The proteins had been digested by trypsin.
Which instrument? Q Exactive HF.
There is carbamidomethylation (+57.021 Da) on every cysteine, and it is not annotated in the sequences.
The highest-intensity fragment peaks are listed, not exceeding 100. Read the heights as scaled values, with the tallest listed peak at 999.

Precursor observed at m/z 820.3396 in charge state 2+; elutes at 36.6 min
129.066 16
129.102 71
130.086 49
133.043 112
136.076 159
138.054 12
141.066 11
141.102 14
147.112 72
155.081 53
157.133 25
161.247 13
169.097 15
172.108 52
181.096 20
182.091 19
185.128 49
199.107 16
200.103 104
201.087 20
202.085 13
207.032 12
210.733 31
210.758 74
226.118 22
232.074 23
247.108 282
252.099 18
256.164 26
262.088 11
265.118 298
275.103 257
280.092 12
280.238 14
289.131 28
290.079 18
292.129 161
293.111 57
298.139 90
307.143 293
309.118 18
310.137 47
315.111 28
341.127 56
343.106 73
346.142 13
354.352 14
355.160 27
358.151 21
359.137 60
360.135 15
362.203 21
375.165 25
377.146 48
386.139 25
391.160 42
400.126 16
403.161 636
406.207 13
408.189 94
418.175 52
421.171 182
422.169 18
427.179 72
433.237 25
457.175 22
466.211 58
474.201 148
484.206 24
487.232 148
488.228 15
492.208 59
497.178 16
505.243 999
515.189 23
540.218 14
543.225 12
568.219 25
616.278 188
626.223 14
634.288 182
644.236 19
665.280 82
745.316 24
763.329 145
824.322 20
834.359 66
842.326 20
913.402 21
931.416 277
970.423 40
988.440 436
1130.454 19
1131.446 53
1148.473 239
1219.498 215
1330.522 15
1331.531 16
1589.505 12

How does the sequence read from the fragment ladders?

From precursor m/z 820.3396 and charge 2+, the neutral mass comes to 1638.665 Da.

y series | from C-terminus | start H2O + H+ (19.018):
y1 147.112: +128.094 = K
y2 307.143: +160.031 = C(+57.02)
y3 408.189: +101.046 = T
y4 505.243: +97.054 = P
y5 634.288: +129.045 = E
y6 763.329: +129.041 = E
y7 834.359: +71.030 = A
y8 931.416: +97.057 = P
y9 988.440: +57.024 = G
y10 1148.473: +160.033 = C(+57.02)
y11 1219.498: +71.025 = A
The gap from the last y ion to the whole peptide (MH+) is 420.17, which corresponds to a stretch of undetermined residues

b-ion series, N-terminus onward, starting at 1.007 (a proton):
b2 293.111: +292.104 = tentatively E + Y, order unknown
b3 421.171: +128.060 = Q
b4 492.208: +71.037 = A

Combined: <gap 292.104>QACGPAEEPTCK. These steps give only the mass of each gap.

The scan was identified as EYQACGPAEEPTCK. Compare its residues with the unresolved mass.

EY weighs 292.106, for the gap of 292.104.
The peptide's calculated mass is 1638.665 Da.

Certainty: near certain, 99%
Fragment annotation: 505.243 y4+, 403.161 b3-H2O+, 988.440 y9+, 265.118 a2+, 307.143 y2+, 931.416 y8+, 275.103 b2-H2O+, 1148.473 y10+, 1219.498 y11+, 616.278 y5-H2O+, 421.171 b3+, 634.288 y5+, 292.129 int(YQ), 136.076 Y immonium, 487.232 y4-H2O+, 474.201 b4-H2O+, 763.329 y6+, 133.043 C(cam) immonium, 200.103 int(QA), 408.189 y3+, 298.139 int(PAE), 665.280 y12-H2O++, 147.112 y1+, 427.179 int(PAEE), 129.102 y1-H2O+, 834.359 y7+, 359.137 int(PTC), 492.208 b4+, 466.211 y8++, 293.111 b2+, 341.127 int(PTC-H2O), 1131.446 y10-NH3+, 155.081 int(GP), 172.108 int(QA-CO), 130.086 y1-NH3+, 391.160 y3-NH3+, 970.423 y9-H2O+, 289.131 y2-H2O+, 315.111 int(CGP), 355.160 int(GPAE), 745.316 y6-H2O+, 232.074 int(AC), 226.118 int(GPA), 913.402 y8-H2O+, 181.096 int(PT-H2O), 201.087 int(AE), 1130.454 y10-H2O+, 422.169 b3+ isotope, 1331.531 y12-NH3+ isotope, 199.107 int(PT), 488.228 y4-H2O+ isotope, 360.135 int(QAC), 169.097 int(PA), 1330.522 y12-NH3+, 141.102 int(PA-CO), 262.088 int(TC)